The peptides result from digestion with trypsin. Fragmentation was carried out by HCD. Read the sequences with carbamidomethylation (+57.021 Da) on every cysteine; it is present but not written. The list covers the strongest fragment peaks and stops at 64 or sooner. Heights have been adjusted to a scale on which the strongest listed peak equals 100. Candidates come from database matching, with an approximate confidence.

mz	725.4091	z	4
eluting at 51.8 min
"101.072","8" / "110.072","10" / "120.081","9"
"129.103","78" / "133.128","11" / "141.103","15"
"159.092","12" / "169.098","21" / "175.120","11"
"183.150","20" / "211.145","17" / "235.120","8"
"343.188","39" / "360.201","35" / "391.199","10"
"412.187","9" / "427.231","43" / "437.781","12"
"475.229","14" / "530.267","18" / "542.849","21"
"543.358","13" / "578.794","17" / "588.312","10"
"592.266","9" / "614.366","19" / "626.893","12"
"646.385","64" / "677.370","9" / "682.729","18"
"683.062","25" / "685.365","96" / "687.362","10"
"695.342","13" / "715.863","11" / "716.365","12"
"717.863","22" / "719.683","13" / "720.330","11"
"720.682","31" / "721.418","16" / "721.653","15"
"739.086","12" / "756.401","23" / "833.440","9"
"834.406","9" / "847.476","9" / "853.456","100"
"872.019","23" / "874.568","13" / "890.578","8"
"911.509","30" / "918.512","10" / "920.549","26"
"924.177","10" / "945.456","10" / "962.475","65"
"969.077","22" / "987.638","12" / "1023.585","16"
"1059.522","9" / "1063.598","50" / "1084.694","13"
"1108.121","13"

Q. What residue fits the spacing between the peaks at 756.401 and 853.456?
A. The two peaks differ by 97.055; this matches proline (P), residue mass 97.053.

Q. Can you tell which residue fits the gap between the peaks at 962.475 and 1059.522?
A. For a gap of 97.047, the match is proline (P), with residue mass 97.053.

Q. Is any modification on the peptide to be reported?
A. Modifications to report: none.

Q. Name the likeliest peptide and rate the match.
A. KFDKWQEPPPVKQVKPLPAPLDGQR
Confidence in the match: confident, 99%

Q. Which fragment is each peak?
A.
175.120	y1 +R
360.201	y3 +GQ
475.229	y4 +D
588.312	y5 +L
685.365	y6 +P
343.188	y6++
756.401	y7 +A
853.456	y8 +P
427.231	y8++
1063.598	y10 +PL
872.019	y16++
920.549	y17++ +P
969.077	y18++ +P
646.385	y18+++
924.177	y24+++
391.199	b3 +KFD
833.440	b6 +KWQ
962.475	b7 +E
1059.522	b8 +P
530.267	b8++
578.794	b9++ +P
918.512	b15++
1023.585	b17++ +PL
682.729	b17+++
687.362	b5-H2O
945.456	b7-NH3
141.103	PA-CO internal
169.098	PA internal
183.150	PL-CO internal
211.145	PL internal
101.072	imm. Q
120.081	imm. F
159.092	imm. W
683.062	b17+++ iso1

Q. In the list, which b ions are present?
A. b3, b6, b7, b8, b9, b15 and b17.

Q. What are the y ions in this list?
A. y1, y3, y4, y5, y6, y7, y8, y10, y16, y17, y18 and y24.

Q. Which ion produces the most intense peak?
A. The ion y8 gives the peak at m/z 853.456; it corresponds to the last 8 residues (PAPLDGQR), charge 1+.

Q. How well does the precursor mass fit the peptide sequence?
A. Calc. m/z 725.4052, error +5.4 ppm.